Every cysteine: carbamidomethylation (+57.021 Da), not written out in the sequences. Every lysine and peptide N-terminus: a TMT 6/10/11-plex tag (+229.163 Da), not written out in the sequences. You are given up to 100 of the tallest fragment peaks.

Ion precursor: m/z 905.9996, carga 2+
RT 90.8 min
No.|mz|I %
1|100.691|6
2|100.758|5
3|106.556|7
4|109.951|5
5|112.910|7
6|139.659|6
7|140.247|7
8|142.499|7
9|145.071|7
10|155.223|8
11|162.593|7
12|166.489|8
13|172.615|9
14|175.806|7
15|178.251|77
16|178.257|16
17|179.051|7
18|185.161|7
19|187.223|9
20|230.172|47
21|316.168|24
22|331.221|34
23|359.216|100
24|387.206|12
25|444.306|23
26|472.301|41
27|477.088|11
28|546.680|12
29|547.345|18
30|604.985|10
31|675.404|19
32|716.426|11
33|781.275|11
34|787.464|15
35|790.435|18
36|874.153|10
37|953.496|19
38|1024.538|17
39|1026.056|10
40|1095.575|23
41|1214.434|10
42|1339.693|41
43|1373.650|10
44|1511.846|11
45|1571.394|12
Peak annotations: 230.172 whole tag | 316.168 int PFA | 331.221 a1 | 359.216 b1 | 387.206 int PFAA | 444.306 a2 | 472.301 b2 | 547.345 y3 | 675.404 y4 | 716.426 b4 | 787.464 b5 | 790.435 y5 | 953.496 y6 | 1024.538 y7 | 1095.575 y8 | 1339.693 y10
Best match: EIPFAAYDQNGK, firm
PTMs: only the fixed ones | Theoretical neutral mass: 1809.9667 Da | Matched intensity: 59% | Bonds covered: 8 of 11 | From protein: Putative cell wall binding repeat 2-containing protein (Dhaf_4483, B8FWI6) | Position in protein: 645-656 | Observed mass: 1809.985 Da

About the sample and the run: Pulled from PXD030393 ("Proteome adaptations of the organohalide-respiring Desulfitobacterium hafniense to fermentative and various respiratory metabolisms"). The analysed material came from Desulfitobacterium hafniense DCB-2. Experimental condition: strain: DCB-2; material: cells; extract: OFF-Gel peptide fraction; fraction: 03. The proteins underwent trypsin digestion. The spectra come from Orbitrap Fusion Lumos, and fragmentation was by HCD.